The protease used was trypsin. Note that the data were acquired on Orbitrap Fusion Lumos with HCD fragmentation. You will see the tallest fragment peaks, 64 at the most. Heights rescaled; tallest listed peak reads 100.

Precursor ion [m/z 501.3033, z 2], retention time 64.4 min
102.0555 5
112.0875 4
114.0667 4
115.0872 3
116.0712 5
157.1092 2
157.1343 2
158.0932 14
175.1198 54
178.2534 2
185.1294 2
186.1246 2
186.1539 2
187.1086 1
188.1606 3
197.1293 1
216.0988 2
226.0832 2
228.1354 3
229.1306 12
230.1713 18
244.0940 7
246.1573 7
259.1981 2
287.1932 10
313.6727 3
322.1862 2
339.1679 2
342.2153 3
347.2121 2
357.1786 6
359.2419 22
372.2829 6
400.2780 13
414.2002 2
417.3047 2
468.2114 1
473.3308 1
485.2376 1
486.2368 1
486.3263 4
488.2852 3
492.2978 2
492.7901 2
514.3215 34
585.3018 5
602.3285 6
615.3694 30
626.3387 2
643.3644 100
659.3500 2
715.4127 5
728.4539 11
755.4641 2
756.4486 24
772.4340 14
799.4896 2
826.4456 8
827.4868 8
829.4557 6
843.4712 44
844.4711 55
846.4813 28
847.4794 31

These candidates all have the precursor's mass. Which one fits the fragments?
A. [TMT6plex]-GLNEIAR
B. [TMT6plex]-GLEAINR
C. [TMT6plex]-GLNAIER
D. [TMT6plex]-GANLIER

A: [TMT6plex]-GLNEIAR. In terms of matched b and y ions, the counts are 12 for A, 6 for B, 8 for C and 4 for D.

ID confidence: 0.99
Explained peaks: Imm-E 102.06, Imm-R-NH3 112.09, y1-H2O 157.11, int(IA-CO) 157.13, y1-NH3 158.09, y1 175.12, int(IA) 185.13, int(NE-CO) 216.10, int(NE-H2O) 226.08, int(LN) 228.14, y2-NH3 229.13, tag ion 230.17, int(NE) 244.09, y2 246.16, a1 259.20, b1 287.19, int(LNE-H2O) 339.17, y3-NH3 342.22, int(LNE) 357.18, y3 359.24, a2 372.28, b2 400.28, a3 486.33, y4 488.29, parent-H2O++ 492.30, parent-NH3++ 492.79, b3 514.32, y5-NH3 585.30, y5 602.33, a4 615.37, b4-NH3 626.34, b4 643.36, y6 715.41, a5 728.45, b5 756.45, a6 799.49, b6 827.49